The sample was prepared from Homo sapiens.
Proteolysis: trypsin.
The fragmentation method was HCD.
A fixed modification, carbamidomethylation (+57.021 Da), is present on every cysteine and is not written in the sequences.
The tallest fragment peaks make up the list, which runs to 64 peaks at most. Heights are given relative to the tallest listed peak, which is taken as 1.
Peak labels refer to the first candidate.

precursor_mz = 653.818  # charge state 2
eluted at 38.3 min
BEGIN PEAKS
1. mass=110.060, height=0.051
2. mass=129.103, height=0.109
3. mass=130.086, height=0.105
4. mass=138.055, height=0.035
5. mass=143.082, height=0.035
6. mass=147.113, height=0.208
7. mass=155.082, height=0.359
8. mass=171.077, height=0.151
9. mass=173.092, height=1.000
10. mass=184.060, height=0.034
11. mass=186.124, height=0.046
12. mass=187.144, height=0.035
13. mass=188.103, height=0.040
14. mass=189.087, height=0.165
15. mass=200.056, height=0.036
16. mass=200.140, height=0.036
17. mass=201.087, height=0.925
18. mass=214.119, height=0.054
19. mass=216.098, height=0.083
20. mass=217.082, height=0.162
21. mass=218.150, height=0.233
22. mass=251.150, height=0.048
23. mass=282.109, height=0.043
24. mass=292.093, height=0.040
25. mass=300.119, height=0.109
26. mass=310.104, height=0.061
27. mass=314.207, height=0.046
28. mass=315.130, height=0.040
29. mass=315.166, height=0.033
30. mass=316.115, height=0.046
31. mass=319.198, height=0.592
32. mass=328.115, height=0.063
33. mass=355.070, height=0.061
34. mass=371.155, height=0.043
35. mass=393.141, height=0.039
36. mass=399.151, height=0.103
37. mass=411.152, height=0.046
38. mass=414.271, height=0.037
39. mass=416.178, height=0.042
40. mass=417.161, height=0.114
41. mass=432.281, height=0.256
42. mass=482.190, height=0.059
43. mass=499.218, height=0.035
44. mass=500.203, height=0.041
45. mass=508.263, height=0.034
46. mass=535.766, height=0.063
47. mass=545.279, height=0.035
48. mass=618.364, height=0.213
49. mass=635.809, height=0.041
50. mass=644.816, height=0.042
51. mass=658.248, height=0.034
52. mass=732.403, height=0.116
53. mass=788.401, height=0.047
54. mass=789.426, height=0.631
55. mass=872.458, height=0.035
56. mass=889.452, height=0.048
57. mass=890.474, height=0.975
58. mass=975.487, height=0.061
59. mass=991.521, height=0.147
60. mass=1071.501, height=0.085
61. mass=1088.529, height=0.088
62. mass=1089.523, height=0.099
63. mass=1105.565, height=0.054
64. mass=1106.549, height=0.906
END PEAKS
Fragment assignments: y1 +K = 147.113, y2 +A = 218.150, y3 +T = 319.198, y4 +L = 432.281, y5 +W = 618.364, y6 +N = 732.403, y7 +G = 789.426, y8 +T = 890.474, y9 +T = 991.521, y10 +N[Deamidated] = 1106.549, b2 +AE = 201.087, b3 +N[Deamidated] = 316.115, b4 +T = 417.161, y1-H2O = 129.103, y1-NH3 = 130.086, y2-H2O = 200.140, y4-H2O = 414.271, y8-H2O = 872.458, y10-H2O = 1088.529, y10-NH3 = 1089.523, b4-H2O = 399.151, b5-H2O = 500.203, a2 = 173.092, parent-H2O++ = 644.816, internal-N[Deamidated]T-CO = 189.087, internal-N[Deamidated]T = 217.082
Interpretation: AEN[Deamidated]TTGNWLTAK 99%
Modified residues: deamidation on N3 | Intensity explained: 77% | Cleavages seen: 10 of 11 | Source protein: Homeobox protein Hox-C10 (HOXC10, Q9NYD6) | Taxon: Homo sapiens | Order not fixed by the main ion series: A1-E2